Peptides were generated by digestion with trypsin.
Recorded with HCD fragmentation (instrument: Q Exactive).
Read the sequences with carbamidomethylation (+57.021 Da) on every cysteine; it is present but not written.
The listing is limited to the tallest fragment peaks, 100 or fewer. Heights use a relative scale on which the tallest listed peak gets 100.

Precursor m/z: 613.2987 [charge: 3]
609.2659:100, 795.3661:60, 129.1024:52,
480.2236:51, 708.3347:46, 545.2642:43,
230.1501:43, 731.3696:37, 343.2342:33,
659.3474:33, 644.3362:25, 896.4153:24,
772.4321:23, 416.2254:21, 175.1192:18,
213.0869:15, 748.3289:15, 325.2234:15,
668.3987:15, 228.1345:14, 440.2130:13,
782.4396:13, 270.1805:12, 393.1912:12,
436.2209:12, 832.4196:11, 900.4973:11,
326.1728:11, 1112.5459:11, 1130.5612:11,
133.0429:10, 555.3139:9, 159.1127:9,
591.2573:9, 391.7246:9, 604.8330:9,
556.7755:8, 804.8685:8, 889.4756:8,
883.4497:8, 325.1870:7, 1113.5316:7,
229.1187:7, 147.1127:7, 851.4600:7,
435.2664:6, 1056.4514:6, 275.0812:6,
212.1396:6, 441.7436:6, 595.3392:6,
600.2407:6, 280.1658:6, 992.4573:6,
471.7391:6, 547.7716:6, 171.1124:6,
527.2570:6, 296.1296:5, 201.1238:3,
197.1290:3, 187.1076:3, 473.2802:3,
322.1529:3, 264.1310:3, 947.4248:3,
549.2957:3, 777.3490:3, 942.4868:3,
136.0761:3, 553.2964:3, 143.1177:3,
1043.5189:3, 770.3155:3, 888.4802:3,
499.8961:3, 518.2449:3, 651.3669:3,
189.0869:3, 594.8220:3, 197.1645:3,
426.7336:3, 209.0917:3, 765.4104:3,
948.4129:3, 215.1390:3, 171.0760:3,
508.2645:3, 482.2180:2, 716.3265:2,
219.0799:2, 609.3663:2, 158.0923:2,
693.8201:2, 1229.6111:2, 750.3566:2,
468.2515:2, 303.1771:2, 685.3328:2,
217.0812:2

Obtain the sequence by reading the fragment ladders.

Precursor neutral mass is 1836.874 Da (m/z 613.2987, charge state 3+).

y series | from C-terminus | start H2O + H+ (19.018):
y1 175.1192: +156.1014 = R
y2 322.1529: +147.0337 = M(+15.99)
y3 393.1912: +71.0383 = A
y4 480.2236: +87.0324 = S
y5 609.2659: +129.0423 = E
y6 708.3347: +99.0688 = V
y7 795.3661: +87.0314 = S
y8 896.4153: +101.0492 = T
y9 1056.4514: +160.0361 = C(+57.02)
From the last y ion to the whole peptide (MH+): 781.43 = an unassigned stretch

The b-ion series, read from the N-terminus, with a start of 1.007 (one proton):
b2 230.1501: +229.1428 = a mass that would fit K + T
b3 343.2342: +113.0841 = L/I
b5 555.3139: +212.0797 = a mass that would fit D + P
b6 668.3987: +113.0848 = L/I
b7 782.4396: +114.0409 = N
b9 1043.5189: +261.0793 = a mass that would fit C(+57.02) + T, or M(+15.99) + N
b10 1130.5612: +87.0423 = S
b11 1229.6111: +99.0499 = V

Sequence with mass gaps: [gap 229.1428]L[gap 212.0797]LNCTSVESAM[Oxidation]R. L is written for L/I.

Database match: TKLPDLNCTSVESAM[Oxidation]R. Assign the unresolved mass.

TK accounts for the 229.1428 gap (calc. 229.143).
PD accounts for the 212.0797 gap (calc. 212.080).
Whole peptide: calculated 1836.871 Da, measured 1836.874.

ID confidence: 0.99
Marked peaks: 133.0429 -> C(cam) immonium, 158.0923 -> y1-NH3, 159.1127 -> SV-CO internal, 171.0760 -> TS-H2O internal, 175.1192 -> y1, 187.1076 -> SV internal, 189.0869 -> TS internal, 201.1238 -> DL-CO internal, 212.1396 -> b2-H2O, 213.0869 -> PD internal, 217.0812 -> ES internal, 219.0799 -> AM[Oxidation] internal, 228.1345 -> LN internal, 229.1187 -> DL internal, 230.1501 -> b2, 275.0812 -> NC internal, 296.1296 -> y5-H2O^2+, 322.1529 -> y2, 325.2234 -> b3-H2O, 326.1728 -> LPD internal, 343.2342 -> b3, 391.7246 -> b7^2+, 393.1912 -> y3, 416.2254 -> y4-CH4SO, 440.2130 -> PDLN internal, 471.7391 -> b8^2+, 480.2236 -> y4, 545.2642 -> y5-CH4SO, 555.3139 -> b5, 556.7755 -> b10-H2O^2+, 591.2573 -> y5-H2O, 600.2407 -> PDLNC internal, 609.2659 -> y5, 644.3362 -> y6-CH4SO, 651.3669 -> b6-NH3, 668.3987 -> b6, 708.3347 -> y6, 716.3265 -> y13-CH4SO^2+, 731.3696 -> y7-CH4SO, 748.3289 -> y13^2+, 750.3566 -> b14-NH3^2+, 765.4104 -> b7-NH3, 777.3490 -> y7-H2O, 782.4396 -> b7, 795.3661 -> y7, 804.8685 -> y14^2+, 832.4196 -> y8-CH4SO, 896.4153 -> y8, 1043.5189 -> b9, 1056.4514 -> y9, 1112.5459 -> b10-H2O, 1113.5316 -> b10-NH3, 1130.5612 -> b10, 1229.6111 -> b11